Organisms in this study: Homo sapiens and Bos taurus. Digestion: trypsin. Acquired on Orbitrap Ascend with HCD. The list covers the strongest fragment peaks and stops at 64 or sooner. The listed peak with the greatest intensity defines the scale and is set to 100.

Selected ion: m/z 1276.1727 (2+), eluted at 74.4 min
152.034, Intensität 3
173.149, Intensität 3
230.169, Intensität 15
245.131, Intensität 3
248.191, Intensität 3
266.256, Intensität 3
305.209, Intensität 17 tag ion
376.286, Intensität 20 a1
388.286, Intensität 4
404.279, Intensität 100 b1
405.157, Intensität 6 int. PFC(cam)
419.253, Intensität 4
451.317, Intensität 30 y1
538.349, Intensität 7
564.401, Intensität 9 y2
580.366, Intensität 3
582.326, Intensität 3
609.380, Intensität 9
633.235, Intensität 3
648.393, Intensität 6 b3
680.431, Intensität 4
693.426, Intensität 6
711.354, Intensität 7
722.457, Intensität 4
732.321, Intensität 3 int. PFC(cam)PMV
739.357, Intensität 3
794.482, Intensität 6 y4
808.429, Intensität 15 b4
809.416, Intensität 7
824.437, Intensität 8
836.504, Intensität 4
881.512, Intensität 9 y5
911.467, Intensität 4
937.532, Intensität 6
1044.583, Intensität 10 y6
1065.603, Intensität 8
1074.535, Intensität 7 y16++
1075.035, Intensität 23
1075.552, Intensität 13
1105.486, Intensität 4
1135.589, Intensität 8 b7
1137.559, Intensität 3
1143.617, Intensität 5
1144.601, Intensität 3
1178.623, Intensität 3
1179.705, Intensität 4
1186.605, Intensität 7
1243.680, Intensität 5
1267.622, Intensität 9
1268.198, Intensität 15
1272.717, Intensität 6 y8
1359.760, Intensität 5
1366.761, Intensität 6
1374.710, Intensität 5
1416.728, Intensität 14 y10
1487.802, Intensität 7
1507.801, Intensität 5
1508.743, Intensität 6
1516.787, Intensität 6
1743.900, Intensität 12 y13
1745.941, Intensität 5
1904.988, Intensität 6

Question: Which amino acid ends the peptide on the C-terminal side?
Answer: Residue: lysine (K).

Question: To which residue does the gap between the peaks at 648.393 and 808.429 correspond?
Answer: The interval measures 160.036 and matches cysteine (C) with carbamidomethylation, residue mass 160.031.

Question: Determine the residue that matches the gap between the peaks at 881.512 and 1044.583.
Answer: The residue mass of tyrosine (Y) is 163.063, which matches the gap of 163.071.

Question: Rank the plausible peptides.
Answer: {"(tmtpro)-VPFC(cam)PMVGSEVYSTEIK(tmtpro)": "99%"}

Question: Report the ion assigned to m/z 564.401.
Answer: Ion y2 is the peak at m/z 564.401: the last 2 residues (IK), charge 1+.

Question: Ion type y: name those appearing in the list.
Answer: y1, y2, y4, y5, y6, y8, y10, y13 and y16.

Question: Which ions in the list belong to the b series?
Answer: b1, b3, b4 and b7.